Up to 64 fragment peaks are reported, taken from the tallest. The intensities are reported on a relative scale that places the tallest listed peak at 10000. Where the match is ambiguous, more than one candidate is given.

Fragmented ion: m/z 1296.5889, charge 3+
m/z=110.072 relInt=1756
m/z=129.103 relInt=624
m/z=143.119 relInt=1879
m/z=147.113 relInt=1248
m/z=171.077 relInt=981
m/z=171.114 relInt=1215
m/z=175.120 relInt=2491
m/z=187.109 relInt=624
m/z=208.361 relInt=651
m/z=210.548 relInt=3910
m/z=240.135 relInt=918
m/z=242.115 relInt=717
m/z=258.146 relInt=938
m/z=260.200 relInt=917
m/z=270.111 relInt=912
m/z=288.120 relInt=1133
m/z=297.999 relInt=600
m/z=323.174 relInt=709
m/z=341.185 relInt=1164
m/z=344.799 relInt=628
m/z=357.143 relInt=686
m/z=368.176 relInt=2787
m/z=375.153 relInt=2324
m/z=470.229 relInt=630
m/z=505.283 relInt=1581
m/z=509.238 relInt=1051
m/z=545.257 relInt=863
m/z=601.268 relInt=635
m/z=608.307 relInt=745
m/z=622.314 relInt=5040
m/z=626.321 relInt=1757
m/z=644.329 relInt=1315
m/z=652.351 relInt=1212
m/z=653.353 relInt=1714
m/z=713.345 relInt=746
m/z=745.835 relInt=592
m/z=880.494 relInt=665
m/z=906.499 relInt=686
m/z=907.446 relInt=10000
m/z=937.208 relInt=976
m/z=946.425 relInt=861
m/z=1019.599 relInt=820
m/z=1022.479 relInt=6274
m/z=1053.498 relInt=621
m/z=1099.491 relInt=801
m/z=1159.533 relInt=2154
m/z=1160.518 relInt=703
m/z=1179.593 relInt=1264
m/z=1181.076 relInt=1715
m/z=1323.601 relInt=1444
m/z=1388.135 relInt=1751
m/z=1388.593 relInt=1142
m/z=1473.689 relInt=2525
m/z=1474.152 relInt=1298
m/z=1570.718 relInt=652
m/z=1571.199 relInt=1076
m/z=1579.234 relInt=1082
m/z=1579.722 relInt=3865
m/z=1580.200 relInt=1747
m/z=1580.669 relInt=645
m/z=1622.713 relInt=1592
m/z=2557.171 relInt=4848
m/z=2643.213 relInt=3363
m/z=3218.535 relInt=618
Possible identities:
1. GLSTADVSPN[Deamidated]GIMSPFDESMTSLNLYHDGIDFYHR: 0.40
Ion assignments:
175.120  y1 +R
622.314  y4 +FYH
907.446  y7 +GID
1022.479  y8 +D
1159.533  y9 +H
1099.491  y18²⁺
2557.171  y21 +PFD
1388.135  y23²⁺ +MS
1579.234  y27²⁺
1622.713  y28²⁺ +S
171.114  b2 +GL
258.146  b3 +S
545.257  b6 +TAD
644.329  b7 +V
1570.718  y27-NH3²⁺
240.135  b3-H2O
341.185  b4-H2O
626.321  b7-H2O
713.345  b8-H2O
143.119  a2
187.109  VS internal
270.111  PN[Deamidated]G internal
288.120  TAD internal
357.143  SPN[Deamidated]G internal
375.153  STAD internal
601.268  PN[Deamidated]GIMS internal
110.072  Imm-H
1579.722  y27²⁺+i

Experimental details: The sample was obtained from Bacillus subtilis subsp. subtilis str. 168. Conditions of this sample: strain: 168. The peptides come from proteins digested with trypsin. Recorded on Q Exactive.